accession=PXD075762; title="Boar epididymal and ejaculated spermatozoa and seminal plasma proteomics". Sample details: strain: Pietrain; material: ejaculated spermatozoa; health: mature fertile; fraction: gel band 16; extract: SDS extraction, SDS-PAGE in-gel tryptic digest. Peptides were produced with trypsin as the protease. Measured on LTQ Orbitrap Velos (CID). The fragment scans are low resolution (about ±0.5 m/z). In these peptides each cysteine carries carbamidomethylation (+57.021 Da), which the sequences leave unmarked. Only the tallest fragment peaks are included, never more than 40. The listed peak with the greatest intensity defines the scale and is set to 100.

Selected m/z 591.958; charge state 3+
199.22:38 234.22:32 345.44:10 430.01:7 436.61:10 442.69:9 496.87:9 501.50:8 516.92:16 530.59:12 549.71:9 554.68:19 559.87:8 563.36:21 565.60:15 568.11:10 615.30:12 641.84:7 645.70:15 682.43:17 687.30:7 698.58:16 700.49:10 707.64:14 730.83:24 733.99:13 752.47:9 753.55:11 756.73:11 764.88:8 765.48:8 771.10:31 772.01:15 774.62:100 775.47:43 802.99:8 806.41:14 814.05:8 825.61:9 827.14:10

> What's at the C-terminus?
K, that is, lysine.

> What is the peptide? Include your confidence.
LLSGNKLCGMHAEESK
Assignment confidence: 0.99

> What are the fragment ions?
199.22 is a2, 234.22 is y2, 554.68 is y15 3+, 563.36 is y5, 641.84 is b12 2+, 645.70 is y11 2+, 682.43 is y6-H2O, 700.49 is y6, 730.83 is y13 2+, 771.10 is b14 2+, 774.62 is y14 2+

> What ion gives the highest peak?
The ion at m/z 774.62 is y14 2+, corresponding to the last 14 residues (SGNKLCGMHAEESK), charge 2+.

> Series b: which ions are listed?
b12 and b14.